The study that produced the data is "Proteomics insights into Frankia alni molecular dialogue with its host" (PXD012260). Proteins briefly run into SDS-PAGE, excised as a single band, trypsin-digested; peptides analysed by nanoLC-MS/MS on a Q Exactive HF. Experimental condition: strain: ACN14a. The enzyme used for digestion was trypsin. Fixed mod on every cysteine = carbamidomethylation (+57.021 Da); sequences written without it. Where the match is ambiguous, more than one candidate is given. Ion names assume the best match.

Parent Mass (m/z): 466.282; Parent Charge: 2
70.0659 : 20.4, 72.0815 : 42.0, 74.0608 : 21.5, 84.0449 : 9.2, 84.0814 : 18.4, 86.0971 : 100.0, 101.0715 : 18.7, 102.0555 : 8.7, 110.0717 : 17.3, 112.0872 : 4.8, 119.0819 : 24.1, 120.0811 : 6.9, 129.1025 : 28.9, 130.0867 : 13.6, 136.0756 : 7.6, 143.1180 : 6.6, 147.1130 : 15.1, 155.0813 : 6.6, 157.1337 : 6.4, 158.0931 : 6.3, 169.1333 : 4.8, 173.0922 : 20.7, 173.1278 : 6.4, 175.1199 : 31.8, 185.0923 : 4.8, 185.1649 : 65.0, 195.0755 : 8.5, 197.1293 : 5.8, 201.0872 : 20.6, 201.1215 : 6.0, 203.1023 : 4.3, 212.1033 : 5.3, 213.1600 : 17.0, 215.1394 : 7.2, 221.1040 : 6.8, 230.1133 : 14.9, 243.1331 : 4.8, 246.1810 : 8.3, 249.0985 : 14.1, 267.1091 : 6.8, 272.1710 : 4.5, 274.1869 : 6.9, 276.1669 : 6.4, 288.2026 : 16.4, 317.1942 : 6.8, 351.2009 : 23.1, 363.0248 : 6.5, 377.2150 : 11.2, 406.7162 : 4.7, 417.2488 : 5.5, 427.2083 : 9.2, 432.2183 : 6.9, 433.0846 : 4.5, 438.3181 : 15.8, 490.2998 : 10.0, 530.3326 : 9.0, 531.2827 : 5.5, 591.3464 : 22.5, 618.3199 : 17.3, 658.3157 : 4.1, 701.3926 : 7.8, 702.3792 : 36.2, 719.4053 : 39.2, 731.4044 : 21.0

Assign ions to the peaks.
- Imm-V, 72.0815
- Imm-T, 74.0608
- Imm-Q-NH3, 84.0449
- Imm-L/I, 86.0971
- Imm-Q, 101.0715
- Imm-R-NH3, 112.0872
- y1-NH3, 158.0931
- y1, 175.1199
- internal TT-H2O, 185.0923
- a2, 185.1649
- internal TL-H2O, 197.1293
- internal TT, 203.1023
- internal QT-H2O, 212.1033
- b2, 213.1600
- internal TL, 215.1394
- internal QT, 230.1133
- y2, 276.1669
- y6-H2O++, 351.2009
- y3, 377.2150
- y4, 490.2998
- y5, 591.3464
- y6-H2O, 701.3926
- y6-NH3, 702.3792
- y6, 719.4053

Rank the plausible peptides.
1) LVQTLTTR [99%]

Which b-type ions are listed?
b2.